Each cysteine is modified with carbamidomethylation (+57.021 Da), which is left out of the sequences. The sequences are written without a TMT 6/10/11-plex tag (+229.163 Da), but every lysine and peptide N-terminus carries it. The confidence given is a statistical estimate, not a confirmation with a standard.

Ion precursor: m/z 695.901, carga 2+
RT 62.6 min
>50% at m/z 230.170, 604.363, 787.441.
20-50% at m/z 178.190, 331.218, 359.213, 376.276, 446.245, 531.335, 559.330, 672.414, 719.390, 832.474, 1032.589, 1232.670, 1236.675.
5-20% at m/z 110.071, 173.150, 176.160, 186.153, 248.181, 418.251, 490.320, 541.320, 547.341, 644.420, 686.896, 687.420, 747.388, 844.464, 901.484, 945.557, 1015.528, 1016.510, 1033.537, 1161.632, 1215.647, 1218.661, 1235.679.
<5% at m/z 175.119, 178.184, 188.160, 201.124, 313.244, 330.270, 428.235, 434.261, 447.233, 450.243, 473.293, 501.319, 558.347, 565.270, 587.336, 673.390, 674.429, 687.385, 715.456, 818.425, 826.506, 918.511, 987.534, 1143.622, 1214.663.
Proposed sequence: ESLLDGGNK (confident)
Calculated mass: 1389.7869 Da; Matched intensity: 70%; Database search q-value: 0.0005; Protein match: Agrin (AGRN, O00468)
What each peak is: int. SL (201.124) | intact tag (230.170) | a1 (331.218) | b1 (359.213) | y1 (376.276) | a2 (418.251) | b2-H2O (428.235) | b2 (446.245) | y2-NH3 (473.293) | y2 (490.320) | a3 (531.335) | b3-H2O (541.320) | y3 (547.341) | b3 (559.330) | y4-NH3 (587.336) | y4 (604.363) | a4 (644.420) | b4 (672.414) | p-H2O 2+ (686.896) | p-NH3 2+ (687.385) | y5 (719.390) | b5 (787.441) | y6 (832.474) | b6 (844.464) | b7 (901.484) | y7 (945.557) | a8 (987.534) | b8 (1015.528) | y8 (1032.589)

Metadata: organism=Homo sapiens. Digest: trypsin. Spectra were recorded on Q Exactive using HCD fragmentation.